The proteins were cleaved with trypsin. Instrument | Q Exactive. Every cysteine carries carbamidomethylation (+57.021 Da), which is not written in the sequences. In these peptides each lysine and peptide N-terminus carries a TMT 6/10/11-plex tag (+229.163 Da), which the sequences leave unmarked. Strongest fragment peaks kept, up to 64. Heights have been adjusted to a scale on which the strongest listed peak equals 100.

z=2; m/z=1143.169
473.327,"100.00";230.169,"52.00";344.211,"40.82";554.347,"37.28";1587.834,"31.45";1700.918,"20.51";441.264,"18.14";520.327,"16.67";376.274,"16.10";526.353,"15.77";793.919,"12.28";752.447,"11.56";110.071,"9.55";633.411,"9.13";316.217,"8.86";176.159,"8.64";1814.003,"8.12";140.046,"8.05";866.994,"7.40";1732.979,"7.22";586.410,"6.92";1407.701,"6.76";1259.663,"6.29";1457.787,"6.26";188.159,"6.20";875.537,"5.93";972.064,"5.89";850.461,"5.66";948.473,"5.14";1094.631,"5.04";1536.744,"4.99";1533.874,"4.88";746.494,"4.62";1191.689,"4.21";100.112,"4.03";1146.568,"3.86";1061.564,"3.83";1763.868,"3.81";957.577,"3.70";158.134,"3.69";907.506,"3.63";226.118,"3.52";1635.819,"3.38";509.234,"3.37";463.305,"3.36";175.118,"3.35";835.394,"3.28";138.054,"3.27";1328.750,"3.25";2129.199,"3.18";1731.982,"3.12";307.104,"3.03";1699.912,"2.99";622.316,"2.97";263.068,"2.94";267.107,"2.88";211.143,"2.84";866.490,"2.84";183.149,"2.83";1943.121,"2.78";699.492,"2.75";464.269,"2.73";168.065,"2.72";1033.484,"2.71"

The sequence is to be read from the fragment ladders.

The precursor, m/z 1143.169 with charge state 2+, has neutral mass 2284.323 Da.

y ladder from the C-terminus, baseline water + proton = 19.018:
y1 376.274: +357.256 = K(+229.16)
y2 473.327: +97.053 = P
y3 586.410: +113.083 = L/I
y4 699.492: +113.082 = L/I
y6 957.577: +258.085 = a mass that would fit E + E
y7 1094.631: +137.054 = H
y 1533.874: +439.243 = a stretch that the mass alone does not identify
y 1731.982: +198.108 = a gap that may be P + T (this step gives no order)
End of the y ladder to MH+: 553.35 = a stretch that the mass alone does not identify

We read the b series from the N-terminus, starting from a proton (1.007):
b1 344.211: +343.204 = N with the terminal +229.16
b2 441.264: +97.053 = P
b3 554.347: +113.083 = L/I
b5 752.447: +198.100 = a gap that may be P + T (this step gives no order)
b 1191.689: +439.242 = a stretch that the mass alone does not identify
b 1328.750: +137.061 = H
b 1457.787: +129.037 = E
b 1699.912: +242.125 = a gap that may be E + L/I (this step gives no order)
From the end of the b ladder to the whole peptide (MH+, less water): 567.41 = a stretch that the mass alone does not identify

Joining the ladders at b 1457.787 and y 699.492: 129.06 = E

So far the sequence reads NPL{198.100}{439.242}HEELLPK, with masses in place of the unread parts. Mass does not tell L from I, so L stands for either.

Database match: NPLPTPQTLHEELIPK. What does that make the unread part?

Gap 198.100 -> PT (198.100)
Gap 439.242 -> PQTL (439.243)
Its calculated mass is 2284.320 Da, and the precursor gives 2284.323.

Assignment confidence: secure, 99%
Fragment matches: 376.274 [y1] | 473.327 [y2] | 586.410 [y3] | 699.492 [y4] | 957.577 [y6] | 1094.631 [y7] | 1533.874 [y11] | 1731.982 [y13] | 866.490 [y13 2+] | 344.211 [b1] | 441.264 [b2] | 554.347 [b3] | 752.447 [b5] | 1191.689 [b9] | 1328.750 [b10] | 1457.787 [b11] | 793.919 [b12 2+] | 1699.912 [b13] | 850.461 [b13 2+] | 316.217 [a1] | 526.353 [a3] | 183.149 [int(PL-CO)] | 211.143 [int(PL)] | 226.118 [int(PQ)] | 267.107 [int(HE)] | 509.234 [int(LHEE)] | 110.071 [imm. H] | 230.169 [tag ion]